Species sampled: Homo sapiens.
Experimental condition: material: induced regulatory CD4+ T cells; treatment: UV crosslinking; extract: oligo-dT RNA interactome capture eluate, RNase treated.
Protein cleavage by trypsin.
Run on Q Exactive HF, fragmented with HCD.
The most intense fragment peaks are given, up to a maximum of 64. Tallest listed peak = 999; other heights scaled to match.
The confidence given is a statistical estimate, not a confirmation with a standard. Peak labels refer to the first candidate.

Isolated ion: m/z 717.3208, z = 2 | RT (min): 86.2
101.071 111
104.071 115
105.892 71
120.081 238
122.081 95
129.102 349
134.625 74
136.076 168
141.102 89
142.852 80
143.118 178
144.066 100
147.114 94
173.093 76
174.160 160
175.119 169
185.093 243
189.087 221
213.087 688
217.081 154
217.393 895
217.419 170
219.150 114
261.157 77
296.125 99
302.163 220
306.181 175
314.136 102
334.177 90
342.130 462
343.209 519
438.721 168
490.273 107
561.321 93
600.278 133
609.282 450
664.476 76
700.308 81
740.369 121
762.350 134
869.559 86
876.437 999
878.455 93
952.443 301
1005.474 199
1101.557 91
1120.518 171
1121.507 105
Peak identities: 175.119 y1 +R, 343.209 y3 +PA, 490.273 y4 +F, 561.321 y5 +A, 876.437 y7 +PW[+31.9898], 438.721 y7++, 1005.474 y8 +E, 1120.518 y9 +D, 609.282 y10++ +P, 217.081 b2 +DT, 314.136 b3 +P, 762.350 y6-NH3, 600.278 y10-H2O++, 296.125 b3-H2O, 189.087 a2, 185.093 internal PD-CO, 213.087 internal PD, 342.130 internal PDE, 120.081 F immonium
Proposed sequence: DTPDEPW[+31.9898]AFPAR, 90%
PTMs: dioxidation on W7
Error: +0.8 ppm
Share of listed intensity explained: 55%
Backbone bonds with an ion: 8 of 11
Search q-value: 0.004
Observed mass: 1432.627 Da